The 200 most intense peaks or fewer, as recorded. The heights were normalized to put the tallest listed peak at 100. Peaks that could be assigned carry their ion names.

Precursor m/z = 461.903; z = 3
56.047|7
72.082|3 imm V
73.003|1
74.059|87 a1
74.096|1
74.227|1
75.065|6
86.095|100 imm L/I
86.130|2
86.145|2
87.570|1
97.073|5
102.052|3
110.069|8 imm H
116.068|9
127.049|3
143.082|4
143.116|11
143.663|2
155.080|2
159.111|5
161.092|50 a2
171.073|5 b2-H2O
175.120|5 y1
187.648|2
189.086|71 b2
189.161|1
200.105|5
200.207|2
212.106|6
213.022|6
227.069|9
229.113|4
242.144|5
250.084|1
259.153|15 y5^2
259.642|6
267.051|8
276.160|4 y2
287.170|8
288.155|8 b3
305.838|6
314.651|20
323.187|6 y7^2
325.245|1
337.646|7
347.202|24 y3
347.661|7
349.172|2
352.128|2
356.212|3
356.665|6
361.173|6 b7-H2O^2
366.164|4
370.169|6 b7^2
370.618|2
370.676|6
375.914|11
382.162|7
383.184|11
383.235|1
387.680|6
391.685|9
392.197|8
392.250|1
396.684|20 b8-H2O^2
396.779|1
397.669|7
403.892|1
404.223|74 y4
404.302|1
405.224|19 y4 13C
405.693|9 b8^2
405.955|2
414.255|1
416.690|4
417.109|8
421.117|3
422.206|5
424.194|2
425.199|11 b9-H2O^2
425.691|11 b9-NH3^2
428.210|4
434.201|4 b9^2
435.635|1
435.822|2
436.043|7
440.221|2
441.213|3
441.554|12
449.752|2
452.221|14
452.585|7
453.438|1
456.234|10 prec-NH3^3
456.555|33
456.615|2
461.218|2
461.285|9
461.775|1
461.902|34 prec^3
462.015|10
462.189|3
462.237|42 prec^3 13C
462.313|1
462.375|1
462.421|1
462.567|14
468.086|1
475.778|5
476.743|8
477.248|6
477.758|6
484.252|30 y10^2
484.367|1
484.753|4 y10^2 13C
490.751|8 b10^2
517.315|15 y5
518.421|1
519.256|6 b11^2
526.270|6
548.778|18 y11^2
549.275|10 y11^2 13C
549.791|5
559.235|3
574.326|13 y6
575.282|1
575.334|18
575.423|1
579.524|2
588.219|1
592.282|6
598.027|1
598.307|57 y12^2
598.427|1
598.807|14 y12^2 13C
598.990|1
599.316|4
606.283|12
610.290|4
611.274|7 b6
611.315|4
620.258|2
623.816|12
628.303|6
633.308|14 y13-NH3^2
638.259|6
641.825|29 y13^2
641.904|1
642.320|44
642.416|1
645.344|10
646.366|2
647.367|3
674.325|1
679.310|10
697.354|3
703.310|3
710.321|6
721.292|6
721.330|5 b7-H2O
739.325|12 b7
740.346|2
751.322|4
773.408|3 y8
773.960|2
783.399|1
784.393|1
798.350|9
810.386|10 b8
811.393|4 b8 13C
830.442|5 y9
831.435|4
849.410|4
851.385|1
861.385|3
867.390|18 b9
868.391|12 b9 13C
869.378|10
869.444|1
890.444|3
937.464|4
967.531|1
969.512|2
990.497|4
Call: TSVEHGQAGIGATR
Confidence: 0.99
Modified residues: none; Elemental formula: C56H94N20O21; Calculated monoisotopic mass: 1382.6902 Da; Cleavages seen: 13 of 13; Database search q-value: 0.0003; Protein: Small ribosomal subunit protein uS19 (rps19, I3R7Q5); Location: 119-132; Order not fixed by the main ion series: none

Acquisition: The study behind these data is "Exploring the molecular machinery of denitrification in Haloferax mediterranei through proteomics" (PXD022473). The material is from Haloferax mediterranei ATCC 33500. The sample: strain: R-4 (ATCC 33500); material: membrane fraction (detergent micelles); genotype: wild type; treatment: anaerobic with 50 mM nitrate (denitrifying); time: 6 days anaerobic incubation; medium: 20% salt water with 0.5% yeast extract; extract: Triton X-100 solubilised membrane proteins; method: reversed-phase peptide LC, positive ESI QTOF, Auto MS/MS. The proteins had been digested by trypsin. The technique used to fragment the peptides was CID.